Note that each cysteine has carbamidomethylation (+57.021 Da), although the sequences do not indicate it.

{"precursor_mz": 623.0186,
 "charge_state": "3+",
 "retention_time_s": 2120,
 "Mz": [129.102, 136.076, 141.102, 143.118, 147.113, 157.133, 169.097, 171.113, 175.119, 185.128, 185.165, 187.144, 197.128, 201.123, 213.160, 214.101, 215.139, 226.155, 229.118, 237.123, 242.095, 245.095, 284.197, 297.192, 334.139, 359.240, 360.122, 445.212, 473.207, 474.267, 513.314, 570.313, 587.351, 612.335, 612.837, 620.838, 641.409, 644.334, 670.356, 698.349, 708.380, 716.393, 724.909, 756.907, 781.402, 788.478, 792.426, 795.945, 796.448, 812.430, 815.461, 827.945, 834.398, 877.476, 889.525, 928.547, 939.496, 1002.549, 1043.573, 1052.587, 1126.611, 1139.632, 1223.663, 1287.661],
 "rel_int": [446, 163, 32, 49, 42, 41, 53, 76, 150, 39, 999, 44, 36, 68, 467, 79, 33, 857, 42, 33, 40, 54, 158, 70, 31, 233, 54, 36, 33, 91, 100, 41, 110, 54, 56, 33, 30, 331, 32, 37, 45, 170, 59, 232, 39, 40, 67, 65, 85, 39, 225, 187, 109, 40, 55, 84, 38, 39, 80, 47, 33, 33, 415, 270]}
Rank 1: IVAAPKPM[Oxidation]DIVEIDAIR, firm, 99%
Formula: C83H143N21O25S
Calculated mass: 1866.0285 Da
Precursor error: +2.9 ppm
Peak annotations: 175.119 y1, 359.240 y3, 474.267 y4, 587.351 y5, 716.393 y6, 815.461 y7, 928.547 y8, 1043.573 y9, 1287.661 y11, 644.334 y11(2+), 708.380 y12(2+), 756.907 y13(2+), 792.426 y14(2+), 827.945 y15(2+), 877.476 y16(2+), 213.160 b2, 284.197 b3, 939.496 b9, 1052.587 b10, 1126.611 y10-CH4SO, 1223.663 y11-CH4SO, 612.335 y11-CH4SO(2+), 724.909 y13-CH4SO(2+), 795.945 y15-CH4SO(2+), 185.165 a2, 141.102 int(AP-CO), 143.118 int(VA-CO), 157.133 int(AI-CO), 169.097 int(AP), 171.113 int(VA), 185.128 int(AI), 201.123 int(DI-CO), 226.155 int(PK), 229.118 int(DI), 245.095 int(PM[Oxidation]), 297.192 int(APK), 360.122 int(PM[Oxidation]D), 473.207 int(PM[Oxidation]DI), 698.349 int(PKPM[Oxidation]DI), 612.837 y11-CH4SO(2+) M+1, 796.448 y15-CH4SO(2+) M+1

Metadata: This one is from Roseburia intestinalis L1-82. Sample details: strain: L1-82; genome: PRJNA30005; medium: YCFA with 0.5% glucose; time: mid-exponential phase. The enzyme used for digestion was trypsin. Mass spectrometer Q Exactive, fragmentation HCD.